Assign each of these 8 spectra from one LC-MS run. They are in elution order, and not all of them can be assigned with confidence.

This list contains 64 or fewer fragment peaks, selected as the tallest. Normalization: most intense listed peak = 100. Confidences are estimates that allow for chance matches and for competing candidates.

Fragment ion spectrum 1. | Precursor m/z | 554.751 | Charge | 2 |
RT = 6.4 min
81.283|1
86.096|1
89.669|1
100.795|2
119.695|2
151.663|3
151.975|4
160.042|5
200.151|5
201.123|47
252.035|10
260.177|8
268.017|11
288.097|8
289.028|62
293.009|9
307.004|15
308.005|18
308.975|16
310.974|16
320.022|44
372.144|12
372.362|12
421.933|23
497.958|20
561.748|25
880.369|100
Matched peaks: no assignments
Best hit: no reliable match

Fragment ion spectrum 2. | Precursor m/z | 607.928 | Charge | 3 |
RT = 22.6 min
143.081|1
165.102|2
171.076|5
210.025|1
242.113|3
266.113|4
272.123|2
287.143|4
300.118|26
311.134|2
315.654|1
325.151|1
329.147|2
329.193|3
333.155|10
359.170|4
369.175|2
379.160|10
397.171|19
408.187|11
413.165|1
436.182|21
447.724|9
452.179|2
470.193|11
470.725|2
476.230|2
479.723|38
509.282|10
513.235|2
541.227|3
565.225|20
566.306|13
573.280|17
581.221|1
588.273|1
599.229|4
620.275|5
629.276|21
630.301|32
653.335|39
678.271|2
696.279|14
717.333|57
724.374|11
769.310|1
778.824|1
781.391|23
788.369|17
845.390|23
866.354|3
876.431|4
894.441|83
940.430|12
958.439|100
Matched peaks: no assignments
Best hit: no reliable match

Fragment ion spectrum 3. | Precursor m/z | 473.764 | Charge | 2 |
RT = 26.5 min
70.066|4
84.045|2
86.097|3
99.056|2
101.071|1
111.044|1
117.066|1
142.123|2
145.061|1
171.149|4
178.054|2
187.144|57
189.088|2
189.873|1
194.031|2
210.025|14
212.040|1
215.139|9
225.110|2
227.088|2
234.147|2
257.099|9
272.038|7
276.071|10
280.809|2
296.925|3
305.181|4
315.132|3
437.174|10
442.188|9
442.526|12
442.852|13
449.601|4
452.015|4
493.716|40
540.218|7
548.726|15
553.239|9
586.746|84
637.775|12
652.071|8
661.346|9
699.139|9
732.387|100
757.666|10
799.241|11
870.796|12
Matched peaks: no assignments
Best hit: no reliable match

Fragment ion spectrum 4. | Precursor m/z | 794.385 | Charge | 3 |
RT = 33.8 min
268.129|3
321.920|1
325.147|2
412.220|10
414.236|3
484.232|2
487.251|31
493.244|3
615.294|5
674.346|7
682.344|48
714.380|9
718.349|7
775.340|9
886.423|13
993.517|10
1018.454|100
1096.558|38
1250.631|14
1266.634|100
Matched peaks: no assignments
Best hit: no confident match

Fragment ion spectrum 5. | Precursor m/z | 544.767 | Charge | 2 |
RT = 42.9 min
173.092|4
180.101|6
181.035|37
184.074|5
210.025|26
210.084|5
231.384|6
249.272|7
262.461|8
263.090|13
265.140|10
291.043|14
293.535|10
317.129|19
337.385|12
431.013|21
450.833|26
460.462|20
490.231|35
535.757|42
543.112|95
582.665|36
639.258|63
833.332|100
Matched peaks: no assignments
Best hit: unidentified

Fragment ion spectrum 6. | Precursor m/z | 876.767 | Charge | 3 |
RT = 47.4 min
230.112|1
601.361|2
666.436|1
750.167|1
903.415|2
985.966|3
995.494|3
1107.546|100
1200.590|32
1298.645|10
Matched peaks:
mz,ion
601.36,y5
1107.55,y20²⁺
230.11,b2
Best hit: TQGQPEQYRPGTWGPASADELLAR
Confidence in the match: low, 60%

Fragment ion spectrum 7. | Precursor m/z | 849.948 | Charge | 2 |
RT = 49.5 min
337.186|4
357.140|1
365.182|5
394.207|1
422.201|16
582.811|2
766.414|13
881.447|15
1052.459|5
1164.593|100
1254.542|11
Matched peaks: no assignments
Best hit: unknown

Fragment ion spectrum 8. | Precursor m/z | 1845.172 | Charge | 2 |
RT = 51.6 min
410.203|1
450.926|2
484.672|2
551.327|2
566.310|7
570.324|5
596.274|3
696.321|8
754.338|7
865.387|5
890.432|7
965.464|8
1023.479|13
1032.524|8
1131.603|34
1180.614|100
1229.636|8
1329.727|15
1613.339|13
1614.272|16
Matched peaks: no assignments
Best hit: no peptide assigned

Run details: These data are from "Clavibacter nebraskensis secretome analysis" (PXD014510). Organism: Clavibacter nebraskensis NCPPB 2581. Cells removed by centrifugation and filtration; filtrate concentrated (10 kDa), TCA-acetone precipitation, reduction, alkylation, dialysis, trypsin digestion, C18 desalting; nanoLC (C18, 120 min gradient) Q Exactive. Sample conditions: material: bacterial secretome; strain: DOAB232 (weakly aggressive); medium: tomato xylem sap (non-host). Digestion: trypsin. The spectra were recorded on Q Exactive.